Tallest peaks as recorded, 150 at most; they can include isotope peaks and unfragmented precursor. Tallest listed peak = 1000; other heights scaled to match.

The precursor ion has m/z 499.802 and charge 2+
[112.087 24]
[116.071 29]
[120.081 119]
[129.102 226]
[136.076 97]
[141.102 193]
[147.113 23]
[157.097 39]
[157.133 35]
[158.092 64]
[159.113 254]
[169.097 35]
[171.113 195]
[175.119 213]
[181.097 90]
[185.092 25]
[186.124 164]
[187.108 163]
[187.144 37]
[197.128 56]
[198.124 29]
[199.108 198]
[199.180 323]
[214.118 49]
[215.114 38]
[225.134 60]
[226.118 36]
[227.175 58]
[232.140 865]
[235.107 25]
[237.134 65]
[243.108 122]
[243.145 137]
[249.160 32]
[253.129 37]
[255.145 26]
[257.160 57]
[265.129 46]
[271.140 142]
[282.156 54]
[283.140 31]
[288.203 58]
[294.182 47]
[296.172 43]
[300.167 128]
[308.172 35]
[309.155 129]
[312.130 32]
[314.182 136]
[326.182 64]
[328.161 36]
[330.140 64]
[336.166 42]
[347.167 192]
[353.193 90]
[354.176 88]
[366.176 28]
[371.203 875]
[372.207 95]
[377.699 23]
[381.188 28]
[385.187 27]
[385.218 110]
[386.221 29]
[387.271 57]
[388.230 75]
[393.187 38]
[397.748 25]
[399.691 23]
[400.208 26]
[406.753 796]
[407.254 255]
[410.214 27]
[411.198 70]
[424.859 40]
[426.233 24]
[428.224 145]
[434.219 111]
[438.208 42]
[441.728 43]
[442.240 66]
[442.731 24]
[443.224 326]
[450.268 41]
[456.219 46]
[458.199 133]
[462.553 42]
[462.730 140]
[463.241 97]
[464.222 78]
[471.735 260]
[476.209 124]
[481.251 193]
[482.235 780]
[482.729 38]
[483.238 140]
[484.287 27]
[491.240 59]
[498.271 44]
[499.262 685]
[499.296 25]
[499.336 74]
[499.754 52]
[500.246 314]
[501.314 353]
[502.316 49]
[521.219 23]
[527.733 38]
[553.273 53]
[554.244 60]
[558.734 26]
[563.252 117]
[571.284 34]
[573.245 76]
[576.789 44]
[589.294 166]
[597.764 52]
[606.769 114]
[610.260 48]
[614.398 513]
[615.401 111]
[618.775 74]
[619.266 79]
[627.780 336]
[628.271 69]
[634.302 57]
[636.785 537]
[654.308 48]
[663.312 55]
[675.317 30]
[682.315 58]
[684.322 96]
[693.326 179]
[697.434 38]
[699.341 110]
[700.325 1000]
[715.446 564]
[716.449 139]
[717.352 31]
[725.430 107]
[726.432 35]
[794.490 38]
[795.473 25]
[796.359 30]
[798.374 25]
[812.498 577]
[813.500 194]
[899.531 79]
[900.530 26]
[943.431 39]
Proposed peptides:
1) VSPTINVLR - 0.99
Modifications: none; Formula: C44H79N13O13; Share of listed intensity explained: 23%; Protein: ATP synthase F(0) complex subunit e, mitochondrial (A0A0F7SNT5); Species: Phaffia rhodozyma; Precursor neutral mass: 997.589 Da
Explained peaks: 112.087 immonium R-NH3, 158.092 y1-NH3, 159.113 a2, 169.097 b2-H2O, 175.119 y1, 187.108 b2, 288.203 y2, 387.271 y3, 397.748 y7-H2O^2, 406.753 y7^2, 407.254 y7^2 isotope, 426.233 internal PTIN, 450.268 y8^2, 484.287 y4-NH3, 614.398 y5, 615.401 y5 isotope, 697.434 y6-H2O, 715.446 y6, 716.449 y6 isotope, 794.490 y7-H2O, 795.473 y7-NH3, 812.498 y7, 813.500 y7 isotope, 899.531 y8, 900.530 y8 isotope

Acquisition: The specimen is from Phaffia rhodozyma. Sample conditions: strain: CBS 6938; material: cells; time: 12 h culture; extract: K-ε-GG ubiquitin remnant peptide enrichment. Digestion of the proteins employed trypsin. The fragmentation method was HCD, and the measurements were made on Q Exactive HF-X.